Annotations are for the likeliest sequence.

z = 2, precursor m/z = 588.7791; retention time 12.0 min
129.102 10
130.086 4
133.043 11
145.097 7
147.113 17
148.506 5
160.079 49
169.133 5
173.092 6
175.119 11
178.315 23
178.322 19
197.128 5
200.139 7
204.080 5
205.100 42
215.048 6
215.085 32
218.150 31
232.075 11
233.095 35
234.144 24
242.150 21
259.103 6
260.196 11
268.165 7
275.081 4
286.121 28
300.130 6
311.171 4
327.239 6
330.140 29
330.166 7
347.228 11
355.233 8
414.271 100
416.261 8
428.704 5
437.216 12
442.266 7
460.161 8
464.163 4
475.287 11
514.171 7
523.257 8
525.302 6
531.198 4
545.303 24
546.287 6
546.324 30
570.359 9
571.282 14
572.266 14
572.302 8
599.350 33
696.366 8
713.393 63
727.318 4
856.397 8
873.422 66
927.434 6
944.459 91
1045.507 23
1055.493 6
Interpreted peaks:
m/z 129.102: y1-H2O
m/z 130.086: y1-NH3
m/z 133.043: imm. C(cam)
m/z 145.097: TA-CO internal
m/z 147.113: y1
m/z 169.133: PV-CO internal
m/z 173.092: TA internal
m/z 197.128: PV internal
m/z 200.139: y2-H2O
m/z 204.080: AC(+57.02)-CO internal
m/z 205.100: a2
m/z 215.085: b2-H2O
m/z 218.150: y2
m/z 232.075: AC(+57.02) internal
m/z 233.095: b2
m/z 268.165: PVA internal
m/z 275.081: C(+57.02)N internal
m/z 286.121: b3-H2O
m/z 300.130: NGQ internal
m/z 414.271: y4
m/z 428.704: y8-NH3 2+
m/z 437.216: y8 2+
m/z 460.161: C(+57.02)NGQ internal
m/z 464.163: b4
m/z 523.257: y10 2+
m/z 525.302: y5-NH3
m/z 599.350: y6
m/z 696.366: y7-NH3
m/z 713.393: y7
m/z 856.397: y8-NH3
m/z 873.422: y8
m/z 927.434: y9-NH3
m/z 944.459: y9
m/z 1045.507: y10
Possible identities:
#1 MTAC(+57.02)NGQPVAK [99%]
Modified residues: carbamidomethylation on C4
Calculated monoisotopic mass: 1175.5427 Da
Bond coverage: 8 of 10
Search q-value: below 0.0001
Neutral mass: 1175.544 Da

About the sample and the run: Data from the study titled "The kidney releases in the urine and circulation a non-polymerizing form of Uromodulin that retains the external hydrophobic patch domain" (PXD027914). Proteolytic enzyme: trypsin. Fragmentation: HCD.